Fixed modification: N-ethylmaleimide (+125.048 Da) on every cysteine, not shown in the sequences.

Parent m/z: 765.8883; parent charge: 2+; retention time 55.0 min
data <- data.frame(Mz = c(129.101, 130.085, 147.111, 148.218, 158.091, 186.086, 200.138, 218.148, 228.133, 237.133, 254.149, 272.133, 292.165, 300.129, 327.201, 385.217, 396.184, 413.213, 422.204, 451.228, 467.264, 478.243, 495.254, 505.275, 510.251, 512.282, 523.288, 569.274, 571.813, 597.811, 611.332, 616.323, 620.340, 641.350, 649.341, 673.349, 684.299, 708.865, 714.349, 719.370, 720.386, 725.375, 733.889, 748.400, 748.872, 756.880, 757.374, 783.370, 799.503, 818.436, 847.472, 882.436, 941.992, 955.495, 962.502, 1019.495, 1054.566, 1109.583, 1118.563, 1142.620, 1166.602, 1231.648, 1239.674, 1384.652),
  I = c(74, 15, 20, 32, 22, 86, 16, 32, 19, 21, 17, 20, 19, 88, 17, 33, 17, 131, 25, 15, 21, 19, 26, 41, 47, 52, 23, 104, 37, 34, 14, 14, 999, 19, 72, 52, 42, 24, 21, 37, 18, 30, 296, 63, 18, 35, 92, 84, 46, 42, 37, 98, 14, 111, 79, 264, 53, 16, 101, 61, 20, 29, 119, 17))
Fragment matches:
  129.101 y(1)-18
  130.085 y(1)-17
  147.111 y(1)
  158.091 a(2)
  186.086 b(2)
  200.138 y(2)-18
  218.148 y(2)
  228.133 internal NL
  237.133 internal VH
  272.133 a(3)
  300.129 b(3)
  327.201 internal NLV
  385.217 a(4)
  396.184 b(4)-17
  413.213 b(4)
  422.204 y(4)
  451.228 internal HVVD
  495.254 b(5)-17
  505.275 y(5)-64
  510.251 y(9)^2
  512.282 b(5)
  569.274 y(5)
  616.323 y(11)^2
  641.350 y(12)-64^2
  649.341 b(6)
  673.349 y(12)^2
  684.299 y(6)
  708.865 y(13)^2
  719.370 y(7)-64
  733.889 precursor-64^2
  748.400 b(7)
  756.880 precursor-18^2
  757.374 precursor-17^2
  783.370 y(7)
  818.436 y(8)-64
  847.472 b(8)
  882.436 y(8)
  955.495 y(9)-64
  962.502 b(9)
  1019.495 y(9)
  1054.566 y(10)-64
  1109.583 b(10)
  1118.563 y(10)
  1166.602 b(11)
  1231.648 y(11)
  1384.652 b(13)
Top candidate: NANLVHVVDFGM(ox)AK, near certain, 99%
Mods: oxidation on M12 | Precursor mass error: -2.6 ppm | Share of listed intensity explained: 63% | Bonds covered: 13 of 13 | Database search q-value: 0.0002 | Stretches of unproven order: none

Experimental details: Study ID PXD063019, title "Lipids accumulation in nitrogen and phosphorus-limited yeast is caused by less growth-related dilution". The study's record names Yarrowia lipolytica and Rhodotorula toruloides. Conditions of this sample: strain: IFO0880; material: cells; method: label-free data-dependent acquisition, Orbitrap Fusion Lumos. The digestion used trypsin. MS2 fragmentation method: HCD.